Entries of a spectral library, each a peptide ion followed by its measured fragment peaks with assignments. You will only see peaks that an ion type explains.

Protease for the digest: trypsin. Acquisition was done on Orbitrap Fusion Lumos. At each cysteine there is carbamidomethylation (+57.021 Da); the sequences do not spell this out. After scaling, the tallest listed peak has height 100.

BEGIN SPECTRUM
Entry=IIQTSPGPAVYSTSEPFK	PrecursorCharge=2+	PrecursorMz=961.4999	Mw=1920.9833
  Peak m/z          I      label
  169.0973          4 PA internal
  185.0917          4 SP internal
  199.1801         24         a2
  212.1026         18 QT-H2O internal
  217.1333          4 PF-CO internal
  227.1752         14         b2
  230.1132         11 QT internal
  242.1495         10 IQ internal
  245.1281          4 PF internal
  252.1338          4 PGP internal
  268.1649          6 PAV internal
  294.1812          8         y2
  323.1717         18 PGPA internal
  325.1874          8 GPAV internal
  355.2338         13         b3
  391.2343         37         y3
  422.2402         21 PGPAV internal
  438.2691          5     b4-H2O
  502.2645          5     y4-H2O
  525.3018          5     b5-H2O
  585.3025         16 PGPAVY internal
  607.3082          7         y5
  708.3557         10         y6
  795.3894         27         y7
  958.4525         43         y8
 1057.5179         12         y9
 1128.5627          5        y10
 1225.6113         20        y11
 1265.5964         19    y12-NH3
 1282.6328         18        y12
 1361.6710          5    y13-H2O
 1379.6902        100        y13
 1466.7175         13        y14
 1567.7715         10        y15
END SPECTRUM
Probability: 99%